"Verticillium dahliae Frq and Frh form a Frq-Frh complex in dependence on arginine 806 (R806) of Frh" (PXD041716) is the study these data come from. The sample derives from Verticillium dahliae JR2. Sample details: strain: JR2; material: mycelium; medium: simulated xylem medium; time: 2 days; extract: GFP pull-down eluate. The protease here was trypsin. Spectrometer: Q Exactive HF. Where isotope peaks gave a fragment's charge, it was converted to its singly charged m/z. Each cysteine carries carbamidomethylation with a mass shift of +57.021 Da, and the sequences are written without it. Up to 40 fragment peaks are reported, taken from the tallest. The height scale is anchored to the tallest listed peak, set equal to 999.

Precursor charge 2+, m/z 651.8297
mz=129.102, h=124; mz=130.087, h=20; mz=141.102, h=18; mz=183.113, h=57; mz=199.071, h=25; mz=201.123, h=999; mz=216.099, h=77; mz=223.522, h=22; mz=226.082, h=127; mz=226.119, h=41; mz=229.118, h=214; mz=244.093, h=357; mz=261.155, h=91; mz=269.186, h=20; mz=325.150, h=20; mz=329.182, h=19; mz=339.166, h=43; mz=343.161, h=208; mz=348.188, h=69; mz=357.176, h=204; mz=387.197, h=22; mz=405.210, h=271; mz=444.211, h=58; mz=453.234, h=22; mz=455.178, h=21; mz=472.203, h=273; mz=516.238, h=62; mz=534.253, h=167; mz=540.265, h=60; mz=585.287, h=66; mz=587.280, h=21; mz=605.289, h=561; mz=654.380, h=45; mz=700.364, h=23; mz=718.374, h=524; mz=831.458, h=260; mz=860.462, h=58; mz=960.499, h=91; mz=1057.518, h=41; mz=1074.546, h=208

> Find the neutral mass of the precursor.
Neutral mass = 2 × (m/z − 1.00728) = 1301.645 Da.

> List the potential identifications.
- DINELIAEGSNK - 99%

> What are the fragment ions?
261.155: y2; 348.188: y3; 405.210: y4; 534.253: y5; 605.289: y6; 718.374: y7; 831.458: y8; 960.499: y9; 1074.546: y10; 229.118: b2; 343.161: b3; 472.203: b4; 585.287: b5; 129.102: y1-H2O; 130.087: y1-NH3; 387.197: y4-H2O; 516.238: y5-H2O; 587.280: y6-H2O; 700.364: y7-H2O; 1057.518: y10-NH3; 325.150: b3-H2O; 455.178: b4-NH3; 201.123: a2; 444.211: a4; 216.099: NE-CO internal; 226.082: NE-H2O internal; 244.093: NE internal; 339.166: INE-H2O internal; 357.176: INE internal

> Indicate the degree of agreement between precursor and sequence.
That is an error of -1.1 ppm, since the calculated m/z is 651.8304.

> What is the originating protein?
60S acidic ribosomal protein P2 (BJF96_g7785, A0A2J8BW35), residues 50 to 61.

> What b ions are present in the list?
b2, b3, b4 and b5.

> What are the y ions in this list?
y2, y3, y4, y5, y6, y7, y8, y9 and y10.